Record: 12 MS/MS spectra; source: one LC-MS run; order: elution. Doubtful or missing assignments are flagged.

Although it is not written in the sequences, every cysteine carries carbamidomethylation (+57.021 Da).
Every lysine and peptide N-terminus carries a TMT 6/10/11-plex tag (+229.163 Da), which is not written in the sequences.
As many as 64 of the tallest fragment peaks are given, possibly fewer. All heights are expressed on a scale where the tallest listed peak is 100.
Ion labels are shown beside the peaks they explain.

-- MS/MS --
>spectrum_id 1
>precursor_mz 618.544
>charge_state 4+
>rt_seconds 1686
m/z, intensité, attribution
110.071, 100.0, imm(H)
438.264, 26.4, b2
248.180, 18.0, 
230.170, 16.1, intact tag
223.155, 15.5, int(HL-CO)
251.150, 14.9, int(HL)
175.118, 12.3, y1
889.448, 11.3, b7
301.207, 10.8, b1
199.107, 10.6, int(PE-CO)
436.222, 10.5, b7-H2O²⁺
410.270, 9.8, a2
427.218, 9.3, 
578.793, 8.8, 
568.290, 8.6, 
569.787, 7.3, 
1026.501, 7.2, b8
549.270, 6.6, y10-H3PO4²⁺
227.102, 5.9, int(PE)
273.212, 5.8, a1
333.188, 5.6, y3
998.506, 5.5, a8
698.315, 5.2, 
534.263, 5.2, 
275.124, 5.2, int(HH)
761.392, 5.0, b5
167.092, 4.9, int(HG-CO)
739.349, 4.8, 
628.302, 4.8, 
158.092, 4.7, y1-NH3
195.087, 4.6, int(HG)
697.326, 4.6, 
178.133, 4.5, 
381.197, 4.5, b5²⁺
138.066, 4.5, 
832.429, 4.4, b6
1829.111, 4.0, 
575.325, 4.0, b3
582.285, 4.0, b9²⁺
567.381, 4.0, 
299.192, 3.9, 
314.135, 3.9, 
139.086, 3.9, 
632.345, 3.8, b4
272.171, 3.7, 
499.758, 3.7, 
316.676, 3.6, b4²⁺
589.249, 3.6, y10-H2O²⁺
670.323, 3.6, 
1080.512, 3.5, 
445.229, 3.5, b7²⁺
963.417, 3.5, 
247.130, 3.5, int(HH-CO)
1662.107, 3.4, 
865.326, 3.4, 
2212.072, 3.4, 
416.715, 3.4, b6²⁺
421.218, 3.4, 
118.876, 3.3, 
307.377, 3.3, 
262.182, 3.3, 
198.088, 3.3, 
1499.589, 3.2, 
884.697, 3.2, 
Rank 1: AHHGEAGHHLPEPS[+79.9663]SRETGR
How sure: 50%
Other contenders: AHHGEAGHHLPEPSS[+79.9663]RETGR (45%)
The peaks do not settle the modification site.
Protein: Stanniocalcin-2 (STC2, O76061)
Organism: Homo sapiens

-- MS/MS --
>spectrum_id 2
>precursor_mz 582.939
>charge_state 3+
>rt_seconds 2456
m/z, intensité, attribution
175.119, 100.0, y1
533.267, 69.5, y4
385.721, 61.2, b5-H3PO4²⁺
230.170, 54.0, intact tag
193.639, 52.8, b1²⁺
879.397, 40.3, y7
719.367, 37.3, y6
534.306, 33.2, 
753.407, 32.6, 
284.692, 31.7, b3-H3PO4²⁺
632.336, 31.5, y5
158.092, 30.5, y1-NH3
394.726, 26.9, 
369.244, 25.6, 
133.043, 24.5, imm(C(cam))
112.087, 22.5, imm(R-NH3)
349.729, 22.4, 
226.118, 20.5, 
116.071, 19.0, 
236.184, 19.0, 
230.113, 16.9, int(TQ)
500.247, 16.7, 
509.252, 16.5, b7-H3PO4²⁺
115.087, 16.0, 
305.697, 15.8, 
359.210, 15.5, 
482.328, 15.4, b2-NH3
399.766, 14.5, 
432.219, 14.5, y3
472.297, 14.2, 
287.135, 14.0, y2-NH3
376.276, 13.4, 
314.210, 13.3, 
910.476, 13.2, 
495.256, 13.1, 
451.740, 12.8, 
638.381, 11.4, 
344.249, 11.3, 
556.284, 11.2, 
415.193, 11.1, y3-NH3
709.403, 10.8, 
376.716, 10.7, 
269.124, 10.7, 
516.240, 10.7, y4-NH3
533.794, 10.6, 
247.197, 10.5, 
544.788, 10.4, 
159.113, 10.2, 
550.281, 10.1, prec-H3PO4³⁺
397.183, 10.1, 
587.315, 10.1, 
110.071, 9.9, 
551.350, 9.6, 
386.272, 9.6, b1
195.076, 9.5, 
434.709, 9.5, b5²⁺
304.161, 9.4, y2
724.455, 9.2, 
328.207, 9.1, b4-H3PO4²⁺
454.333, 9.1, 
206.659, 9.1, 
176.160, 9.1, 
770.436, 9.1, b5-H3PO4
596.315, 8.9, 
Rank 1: RLS[+79.9663]SDCSVTQER
How sure: 90%
Other contenders: RLSS[+79.9663]DCSVTQER (5%)
The peaks do not settle the modification site.
Calculated monoisotopic mass: 1745.7971 Da
Protein: Serine/threonine-protein kinase Nek4 (NEK4, P51957)
Organism: Homo sapiens

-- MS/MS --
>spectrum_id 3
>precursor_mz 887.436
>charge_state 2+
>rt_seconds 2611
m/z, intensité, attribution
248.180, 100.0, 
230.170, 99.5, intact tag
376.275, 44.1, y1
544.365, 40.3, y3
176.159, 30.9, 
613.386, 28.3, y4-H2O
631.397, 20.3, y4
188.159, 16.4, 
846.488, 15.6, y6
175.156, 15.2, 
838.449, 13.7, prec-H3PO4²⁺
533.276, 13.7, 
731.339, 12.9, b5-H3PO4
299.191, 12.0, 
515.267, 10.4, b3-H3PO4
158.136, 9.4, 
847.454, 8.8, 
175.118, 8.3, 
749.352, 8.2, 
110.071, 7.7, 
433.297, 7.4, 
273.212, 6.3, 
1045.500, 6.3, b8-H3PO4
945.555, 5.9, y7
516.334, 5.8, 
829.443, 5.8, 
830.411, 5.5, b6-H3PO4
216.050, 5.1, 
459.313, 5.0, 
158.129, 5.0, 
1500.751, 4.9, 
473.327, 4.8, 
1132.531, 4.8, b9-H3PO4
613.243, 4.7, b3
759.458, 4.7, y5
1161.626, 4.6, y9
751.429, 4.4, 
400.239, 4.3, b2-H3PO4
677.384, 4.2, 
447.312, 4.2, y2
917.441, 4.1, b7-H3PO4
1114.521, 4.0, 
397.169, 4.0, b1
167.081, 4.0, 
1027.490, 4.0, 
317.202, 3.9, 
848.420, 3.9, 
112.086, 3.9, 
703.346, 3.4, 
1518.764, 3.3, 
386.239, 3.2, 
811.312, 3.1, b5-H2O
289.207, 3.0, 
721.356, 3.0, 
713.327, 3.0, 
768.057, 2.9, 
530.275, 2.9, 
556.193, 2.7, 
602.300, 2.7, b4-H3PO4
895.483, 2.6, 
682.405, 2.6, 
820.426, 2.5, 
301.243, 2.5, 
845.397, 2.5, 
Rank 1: S[+79.9663]TDSEVSQSPAK
How sure: 75%
Other contenders: ST[+79.9663]DSEVSQSPAK (25%)
The peaks do not settle the modification site.
Protein: CCR4-NOT transcription complex subunit 3 (CNOT3, O75175)
Organism: Homo sapiens

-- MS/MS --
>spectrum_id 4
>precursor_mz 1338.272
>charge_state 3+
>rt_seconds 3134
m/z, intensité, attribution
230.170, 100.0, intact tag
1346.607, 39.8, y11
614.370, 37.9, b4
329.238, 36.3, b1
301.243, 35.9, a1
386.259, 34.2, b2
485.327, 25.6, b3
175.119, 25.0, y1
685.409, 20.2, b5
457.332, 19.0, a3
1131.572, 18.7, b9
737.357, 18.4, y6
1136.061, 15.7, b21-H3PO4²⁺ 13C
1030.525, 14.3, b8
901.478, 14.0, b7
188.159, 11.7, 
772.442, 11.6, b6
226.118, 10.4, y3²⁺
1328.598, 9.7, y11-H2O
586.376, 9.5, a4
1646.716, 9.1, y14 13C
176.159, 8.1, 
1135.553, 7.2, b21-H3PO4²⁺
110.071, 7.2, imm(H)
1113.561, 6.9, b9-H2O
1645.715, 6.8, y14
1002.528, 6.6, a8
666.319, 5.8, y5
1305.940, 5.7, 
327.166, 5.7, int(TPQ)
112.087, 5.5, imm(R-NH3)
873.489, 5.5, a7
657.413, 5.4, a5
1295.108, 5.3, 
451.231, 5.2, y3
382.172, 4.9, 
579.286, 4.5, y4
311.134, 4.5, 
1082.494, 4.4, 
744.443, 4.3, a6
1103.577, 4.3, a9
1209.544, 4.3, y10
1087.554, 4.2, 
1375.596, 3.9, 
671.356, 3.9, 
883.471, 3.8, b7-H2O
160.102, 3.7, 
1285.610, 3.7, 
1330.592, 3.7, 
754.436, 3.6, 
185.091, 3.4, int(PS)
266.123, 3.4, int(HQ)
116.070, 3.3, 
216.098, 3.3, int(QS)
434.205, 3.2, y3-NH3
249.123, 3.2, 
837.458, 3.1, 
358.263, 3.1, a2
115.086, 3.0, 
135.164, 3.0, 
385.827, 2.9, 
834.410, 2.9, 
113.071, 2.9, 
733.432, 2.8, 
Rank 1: VGVEASEETPQTSSSSARPGT[+79.9663]PSDHQSQEASQFER
How sure: 40%
Other contenders: VGVEASEETPQTS[+79.9663]SSSARPGTPSDHQSQEASQFER (10%); VGVEASEETPQTSS[+79.9663]SSARPGTPSDHQSQEASQFER (10%); VGVEASEETPQTSSSS[+79.9663]ARPGTPSDHQSQEASQFER (10%)
The peaks do not settle the modification site.

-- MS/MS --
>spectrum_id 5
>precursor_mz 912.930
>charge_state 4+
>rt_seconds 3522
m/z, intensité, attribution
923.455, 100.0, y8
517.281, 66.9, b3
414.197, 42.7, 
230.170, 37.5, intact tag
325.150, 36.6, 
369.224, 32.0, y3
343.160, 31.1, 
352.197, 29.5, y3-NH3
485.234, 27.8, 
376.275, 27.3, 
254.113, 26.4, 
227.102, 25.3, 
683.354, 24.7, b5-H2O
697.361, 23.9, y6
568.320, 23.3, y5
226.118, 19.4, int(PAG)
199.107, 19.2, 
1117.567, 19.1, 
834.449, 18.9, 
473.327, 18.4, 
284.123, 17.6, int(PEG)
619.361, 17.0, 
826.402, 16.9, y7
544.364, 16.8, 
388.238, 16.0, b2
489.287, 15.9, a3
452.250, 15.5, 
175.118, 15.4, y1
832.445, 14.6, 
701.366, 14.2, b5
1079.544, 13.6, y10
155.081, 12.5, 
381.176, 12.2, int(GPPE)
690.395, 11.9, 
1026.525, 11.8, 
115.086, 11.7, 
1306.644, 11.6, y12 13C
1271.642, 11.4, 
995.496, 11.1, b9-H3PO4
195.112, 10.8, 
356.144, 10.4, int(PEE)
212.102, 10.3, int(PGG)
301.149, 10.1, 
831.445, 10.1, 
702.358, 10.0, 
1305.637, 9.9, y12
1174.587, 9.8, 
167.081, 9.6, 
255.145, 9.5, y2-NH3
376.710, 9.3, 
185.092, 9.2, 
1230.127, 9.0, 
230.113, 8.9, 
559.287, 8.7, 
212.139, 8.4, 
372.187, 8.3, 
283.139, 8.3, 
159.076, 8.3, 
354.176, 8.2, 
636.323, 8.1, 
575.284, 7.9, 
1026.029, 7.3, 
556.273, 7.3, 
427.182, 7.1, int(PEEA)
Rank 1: GTEPSPGGT[+79.9663]PQPSRPVS[+79.9663]PAGPPEGVPEEAQPPR
How sure: 65%
Other contenders: GTEPSPGGT[+79.9663]PQPS[+79.9663]RPVSPAGPPEGVPEEAQPPR (15%)
The peaks do not settle the modification site.

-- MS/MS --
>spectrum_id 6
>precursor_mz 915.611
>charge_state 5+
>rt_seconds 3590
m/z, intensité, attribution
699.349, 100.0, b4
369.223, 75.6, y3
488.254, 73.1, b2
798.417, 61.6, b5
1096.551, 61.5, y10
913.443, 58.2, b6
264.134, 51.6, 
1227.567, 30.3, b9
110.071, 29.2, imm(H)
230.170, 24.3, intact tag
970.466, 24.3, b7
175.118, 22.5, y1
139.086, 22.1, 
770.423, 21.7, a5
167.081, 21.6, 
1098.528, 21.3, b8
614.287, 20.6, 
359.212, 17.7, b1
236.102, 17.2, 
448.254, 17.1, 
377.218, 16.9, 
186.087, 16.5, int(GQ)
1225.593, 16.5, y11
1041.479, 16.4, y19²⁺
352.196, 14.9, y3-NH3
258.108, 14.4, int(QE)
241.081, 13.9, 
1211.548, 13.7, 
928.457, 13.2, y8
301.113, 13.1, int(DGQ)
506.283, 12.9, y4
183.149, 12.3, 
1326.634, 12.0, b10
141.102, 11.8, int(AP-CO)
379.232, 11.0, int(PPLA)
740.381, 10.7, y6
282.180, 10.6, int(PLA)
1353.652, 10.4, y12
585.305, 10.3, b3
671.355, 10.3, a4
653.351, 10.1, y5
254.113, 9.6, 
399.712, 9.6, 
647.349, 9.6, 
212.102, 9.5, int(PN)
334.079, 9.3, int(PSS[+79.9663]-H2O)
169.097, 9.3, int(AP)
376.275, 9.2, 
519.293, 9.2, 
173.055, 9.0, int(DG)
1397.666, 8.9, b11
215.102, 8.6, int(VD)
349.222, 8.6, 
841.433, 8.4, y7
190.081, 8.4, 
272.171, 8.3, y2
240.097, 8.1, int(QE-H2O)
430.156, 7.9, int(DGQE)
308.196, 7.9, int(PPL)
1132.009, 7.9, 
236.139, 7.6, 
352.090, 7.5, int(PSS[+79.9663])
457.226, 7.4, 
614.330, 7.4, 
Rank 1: EEPNVDGQEVAPSS[+79.9663]PPLAAQS[+79.9663]PEGNHGHQEPASTSFHPPR
How sure: 65%
Other contenders: EEPNVDGQEVAPS[+79.9663]S[+79.9663]PPLAAQSPEGNHGHQEPASTSFHPPR (15%); EEPNVDGQEVAPS[+79.9663]SPPLAAQS[+79.9663]PEGNHGHQEPASTSFHPPR (15%)
The peaks do not settle the modification site.
Protein: Zinc finger protein 446 (ZNF446, Q9NWS9)
Organism: Homo sapiens

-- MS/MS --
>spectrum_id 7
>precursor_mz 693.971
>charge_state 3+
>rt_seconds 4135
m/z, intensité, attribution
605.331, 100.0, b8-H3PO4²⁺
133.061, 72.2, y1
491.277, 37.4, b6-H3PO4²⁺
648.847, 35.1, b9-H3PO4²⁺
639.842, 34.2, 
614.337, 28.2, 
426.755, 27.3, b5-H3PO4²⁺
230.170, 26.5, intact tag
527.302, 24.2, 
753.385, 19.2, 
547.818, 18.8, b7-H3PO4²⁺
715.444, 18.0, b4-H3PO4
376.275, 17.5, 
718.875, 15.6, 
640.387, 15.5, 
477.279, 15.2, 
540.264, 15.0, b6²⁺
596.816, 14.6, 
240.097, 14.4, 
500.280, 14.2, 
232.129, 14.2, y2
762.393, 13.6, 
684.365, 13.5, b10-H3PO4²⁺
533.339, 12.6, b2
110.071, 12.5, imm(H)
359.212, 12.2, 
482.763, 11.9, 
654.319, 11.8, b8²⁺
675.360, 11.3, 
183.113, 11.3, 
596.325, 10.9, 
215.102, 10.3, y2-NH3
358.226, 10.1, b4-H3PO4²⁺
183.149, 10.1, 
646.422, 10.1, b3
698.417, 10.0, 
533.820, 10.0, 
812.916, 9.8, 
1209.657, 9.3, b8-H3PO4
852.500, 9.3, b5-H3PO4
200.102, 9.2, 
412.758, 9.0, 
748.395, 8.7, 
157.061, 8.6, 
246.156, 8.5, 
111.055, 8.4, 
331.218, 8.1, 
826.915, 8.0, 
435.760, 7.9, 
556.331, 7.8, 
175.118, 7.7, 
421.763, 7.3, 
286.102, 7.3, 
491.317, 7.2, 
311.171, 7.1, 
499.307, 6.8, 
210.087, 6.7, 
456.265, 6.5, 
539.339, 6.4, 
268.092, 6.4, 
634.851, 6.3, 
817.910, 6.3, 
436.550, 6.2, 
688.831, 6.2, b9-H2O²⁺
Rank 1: FRIS[+79.9663]HELDSASS[+79.9663]EVN
How sure: 50%
Other contenders: FRIS[+79.9663]HELDSAS[+79.9663]SEVN (45%)
The peaks do not settle the modification site.
Protein: Osteopontin (SPP1, P10451)
Organism: Homo sapiens

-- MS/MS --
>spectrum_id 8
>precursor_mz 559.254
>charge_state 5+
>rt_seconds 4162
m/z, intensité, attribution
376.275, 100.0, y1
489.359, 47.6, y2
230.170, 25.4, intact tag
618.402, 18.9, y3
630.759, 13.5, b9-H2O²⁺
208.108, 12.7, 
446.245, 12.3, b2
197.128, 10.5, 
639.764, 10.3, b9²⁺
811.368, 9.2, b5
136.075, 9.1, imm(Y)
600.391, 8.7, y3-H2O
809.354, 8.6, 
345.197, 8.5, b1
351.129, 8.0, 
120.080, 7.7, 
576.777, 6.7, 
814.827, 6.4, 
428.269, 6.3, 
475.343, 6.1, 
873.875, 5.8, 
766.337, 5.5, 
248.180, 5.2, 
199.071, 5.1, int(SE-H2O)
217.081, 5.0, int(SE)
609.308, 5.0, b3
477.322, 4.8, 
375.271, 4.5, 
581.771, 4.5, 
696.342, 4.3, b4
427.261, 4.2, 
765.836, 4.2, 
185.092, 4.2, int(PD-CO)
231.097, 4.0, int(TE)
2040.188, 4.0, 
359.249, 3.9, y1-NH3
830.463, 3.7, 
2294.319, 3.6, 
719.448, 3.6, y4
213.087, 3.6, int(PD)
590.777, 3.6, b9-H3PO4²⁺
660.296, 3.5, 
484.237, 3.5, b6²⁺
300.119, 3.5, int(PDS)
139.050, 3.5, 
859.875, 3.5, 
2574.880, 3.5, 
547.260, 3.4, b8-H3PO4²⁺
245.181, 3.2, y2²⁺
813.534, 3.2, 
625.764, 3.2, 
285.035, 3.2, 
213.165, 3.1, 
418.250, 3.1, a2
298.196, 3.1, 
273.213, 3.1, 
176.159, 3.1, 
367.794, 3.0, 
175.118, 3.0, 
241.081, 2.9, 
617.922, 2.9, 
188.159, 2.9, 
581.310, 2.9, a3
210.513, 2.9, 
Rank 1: DTYSDRS[+79.9663]GSSS[+79.9663]PDSEITELK
How sure: 60%
Other contenders: DTYSDRS[+79.9663]GSSSPDS[+79.9663]EITELK (20%); DTYSDRS[+79.9663]GSS[+79.9663]SPDSEITELK (10%)
The peaks do not settle the modification site.
Protein: CTP synthase 1 (CTPS1, P17812)
Organism: Homo sapiens

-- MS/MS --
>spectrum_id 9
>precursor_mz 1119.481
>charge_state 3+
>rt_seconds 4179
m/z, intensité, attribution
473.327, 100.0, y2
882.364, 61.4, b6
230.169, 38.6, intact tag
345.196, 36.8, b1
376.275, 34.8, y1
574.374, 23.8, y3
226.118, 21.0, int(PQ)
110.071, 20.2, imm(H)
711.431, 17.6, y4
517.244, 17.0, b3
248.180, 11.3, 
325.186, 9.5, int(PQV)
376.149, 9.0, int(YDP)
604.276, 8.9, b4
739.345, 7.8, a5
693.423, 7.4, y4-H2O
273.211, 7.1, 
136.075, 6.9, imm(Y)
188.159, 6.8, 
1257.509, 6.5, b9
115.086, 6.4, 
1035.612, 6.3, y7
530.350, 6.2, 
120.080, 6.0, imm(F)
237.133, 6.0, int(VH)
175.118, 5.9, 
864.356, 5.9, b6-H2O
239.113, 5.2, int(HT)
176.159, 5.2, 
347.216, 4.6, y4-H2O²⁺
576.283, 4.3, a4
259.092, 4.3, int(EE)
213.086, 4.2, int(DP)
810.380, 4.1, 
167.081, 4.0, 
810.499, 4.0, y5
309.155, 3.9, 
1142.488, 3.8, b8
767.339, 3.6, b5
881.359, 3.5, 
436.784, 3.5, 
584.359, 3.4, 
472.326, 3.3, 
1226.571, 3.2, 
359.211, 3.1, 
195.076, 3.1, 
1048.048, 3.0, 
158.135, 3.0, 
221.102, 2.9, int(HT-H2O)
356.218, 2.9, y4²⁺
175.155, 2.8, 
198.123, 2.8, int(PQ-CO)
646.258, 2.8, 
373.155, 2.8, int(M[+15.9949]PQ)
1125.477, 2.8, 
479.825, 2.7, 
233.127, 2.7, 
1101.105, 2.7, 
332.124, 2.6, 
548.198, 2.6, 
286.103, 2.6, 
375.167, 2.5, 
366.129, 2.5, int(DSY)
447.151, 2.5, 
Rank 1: DGDSYDPYDFS[+79.9663]DTEEEM[+15.9949]PQVHTPK
How sure: 55%
Other contenders: DGDSYDPYDFSDT[+79.9663]EEEM[+15.9949]PQVHTPK (40%)
The peaks do not settle the modification site.
Protein: DNA replication licensing factor MCM3 (MCM3, P25205)
Organism: Homo sapiens

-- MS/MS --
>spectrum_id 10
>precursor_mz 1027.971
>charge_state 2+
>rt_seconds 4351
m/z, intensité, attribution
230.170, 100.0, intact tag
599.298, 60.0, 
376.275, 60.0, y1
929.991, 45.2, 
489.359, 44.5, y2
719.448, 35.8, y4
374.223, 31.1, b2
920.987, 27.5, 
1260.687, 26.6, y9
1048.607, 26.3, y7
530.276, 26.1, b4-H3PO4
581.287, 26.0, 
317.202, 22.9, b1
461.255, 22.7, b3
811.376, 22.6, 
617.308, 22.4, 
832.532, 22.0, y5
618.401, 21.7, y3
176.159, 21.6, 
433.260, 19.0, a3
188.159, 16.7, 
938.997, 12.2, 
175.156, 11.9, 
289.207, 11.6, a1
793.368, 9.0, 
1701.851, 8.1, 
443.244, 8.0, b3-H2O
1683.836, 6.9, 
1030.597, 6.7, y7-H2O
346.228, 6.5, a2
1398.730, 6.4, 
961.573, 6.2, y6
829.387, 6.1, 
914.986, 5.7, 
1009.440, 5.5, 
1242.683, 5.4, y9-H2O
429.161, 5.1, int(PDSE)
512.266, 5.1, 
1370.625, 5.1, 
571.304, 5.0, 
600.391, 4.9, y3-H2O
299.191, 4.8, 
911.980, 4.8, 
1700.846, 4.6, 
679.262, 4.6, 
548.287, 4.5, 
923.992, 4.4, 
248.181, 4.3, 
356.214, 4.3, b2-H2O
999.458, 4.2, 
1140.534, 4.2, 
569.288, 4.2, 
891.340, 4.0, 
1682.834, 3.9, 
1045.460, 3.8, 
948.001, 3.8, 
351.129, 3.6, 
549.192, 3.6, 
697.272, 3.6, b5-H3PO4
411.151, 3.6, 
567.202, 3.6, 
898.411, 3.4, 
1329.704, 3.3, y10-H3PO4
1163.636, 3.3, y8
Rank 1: SGSS[+79.9663]S[+79.9663]PDSEITELK
How sure: 55%
Other contenders: SGSSS[+79.9663]PDS[+79.9663]EITELK (35%)
The peaks do not settle the modification site.
Protein: CTP synthase 1 (CTPS1, P17812)
Organism: Homo sapiens

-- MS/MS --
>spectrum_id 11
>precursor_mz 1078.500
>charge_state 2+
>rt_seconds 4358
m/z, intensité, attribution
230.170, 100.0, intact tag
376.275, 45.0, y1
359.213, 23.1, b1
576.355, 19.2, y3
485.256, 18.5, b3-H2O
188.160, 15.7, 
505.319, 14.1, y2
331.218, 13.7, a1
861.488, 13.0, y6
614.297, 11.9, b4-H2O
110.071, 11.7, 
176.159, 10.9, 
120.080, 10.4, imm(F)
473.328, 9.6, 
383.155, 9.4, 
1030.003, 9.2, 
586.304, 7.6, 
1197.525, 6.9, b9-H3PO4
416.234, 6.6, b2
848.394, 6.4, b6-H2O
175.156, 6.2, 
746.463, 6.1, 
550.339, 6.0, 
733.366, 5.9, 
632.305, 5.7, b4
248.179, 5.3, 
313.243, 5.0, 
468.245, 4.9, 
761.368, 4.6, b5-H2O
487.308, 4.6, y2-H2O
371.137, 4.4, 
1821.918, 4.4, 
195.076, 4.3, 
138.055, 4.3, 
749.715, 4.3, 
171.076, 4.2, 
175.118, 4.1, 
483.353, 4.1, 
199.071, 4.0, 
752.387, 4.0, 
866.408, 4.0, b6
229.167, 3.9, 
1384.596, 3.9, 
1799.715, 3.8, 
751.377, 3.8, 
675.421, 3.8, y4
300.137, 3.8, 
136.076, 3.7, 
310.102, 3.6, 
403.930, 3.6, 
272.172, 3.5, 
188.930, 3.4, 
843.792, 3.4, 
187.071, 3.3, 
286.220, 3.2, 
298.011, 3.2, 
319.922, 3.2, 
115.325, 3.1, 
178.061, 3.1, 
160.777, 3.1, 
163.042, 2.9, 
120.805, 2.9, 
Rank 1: EGSEFSFS[+79.9663]DGEVAEK
How sure: 80%
Other contenders: EGSEFS[+79.9663]FSDGEVAEK (10%); EGS[+79.9663]EFSFSDGEVAEK (5%)
The peaks do not settle the modification site.
Protein: Serine/threonine-protein kinase RIO2 (RIOK2, Q9BVS4)
Organism: Homo sapiens

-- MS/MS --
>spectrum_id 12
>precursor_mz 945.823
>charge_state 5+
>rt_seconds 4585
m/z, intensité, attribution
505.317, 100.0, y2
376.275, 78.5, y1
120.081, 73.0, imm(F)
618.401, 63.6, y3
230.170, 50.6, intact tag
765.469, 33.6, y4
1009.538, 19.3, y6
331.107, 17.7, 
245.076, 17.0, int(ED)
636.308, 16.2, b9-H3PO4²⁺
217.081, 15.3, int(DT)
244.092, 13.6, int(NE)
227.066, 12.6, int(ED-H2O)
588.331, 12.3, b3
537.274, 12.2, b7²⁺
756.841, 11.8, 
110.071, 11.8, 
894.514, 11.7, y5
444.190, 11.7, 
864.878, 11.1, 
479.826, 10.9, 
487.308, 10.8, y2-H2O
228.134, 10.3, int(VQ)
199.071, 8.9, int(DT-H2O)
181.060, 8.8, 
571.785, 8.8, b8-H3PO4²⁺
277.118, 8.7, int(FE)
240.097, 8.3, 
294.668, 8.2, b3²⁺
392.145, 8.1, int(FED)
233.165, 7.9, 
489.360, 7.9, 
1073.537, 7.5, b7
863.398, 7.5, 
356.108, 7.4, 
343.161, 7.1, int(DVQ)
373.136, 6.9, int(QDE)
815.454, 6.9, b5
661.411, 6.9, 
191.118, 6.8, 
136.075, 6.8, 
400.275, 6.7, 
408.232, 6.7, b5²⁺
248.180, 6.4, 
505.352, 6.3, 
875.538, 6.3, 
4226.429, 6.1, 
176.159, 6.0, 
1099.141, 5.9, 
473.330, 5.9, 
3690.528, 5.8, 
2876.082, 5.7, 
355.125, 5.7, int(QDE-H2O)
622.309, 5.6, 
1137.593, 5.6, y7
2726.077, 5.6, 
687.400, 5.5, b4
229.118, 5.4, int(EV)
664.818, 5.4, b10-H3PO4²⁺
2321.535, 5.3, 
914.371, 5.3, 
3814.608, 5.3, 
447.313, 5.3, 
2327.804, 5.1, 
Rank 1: RSDVQEES[+79.9663]EGSDTDDNKDS[+79.9663]AAFEDNEVQDEFLEK
How sure: 30%
Other contenders: RSDVQEES[+79.9663]EGSDT[+79.9663]DDNKDSAAFEDNEVQDEFLEK (30%); RSDVQEES[+79.9663]EGS[+79.9663]DTDDNKDSAAFEDNEVQDEFLEK (25%)
The peaks do not settle the modification site.
Protein: Tyrosine-protein kinase BAZ1B (BAZ1B, Q9UIG0)
Organism: Homo sapiens

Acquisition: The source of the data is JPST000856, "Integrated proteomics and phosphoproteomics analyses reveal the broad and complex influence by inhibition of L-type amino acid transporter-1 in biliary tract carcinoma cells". Taxonomy: Homo sapiens. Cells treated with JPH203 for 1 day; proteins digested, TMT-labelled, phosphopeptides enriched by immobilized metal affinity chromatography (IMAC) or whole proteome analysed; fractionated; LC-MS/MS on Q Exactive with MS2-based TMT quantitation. Conditions of this sample: strain: KKU-100; material: biliary tract cancer cells; extract: IMAC phosphopeptide enrichment. The proteins underwent trypsin digestion. Tandem mass spectra were obtained on Q Exactive.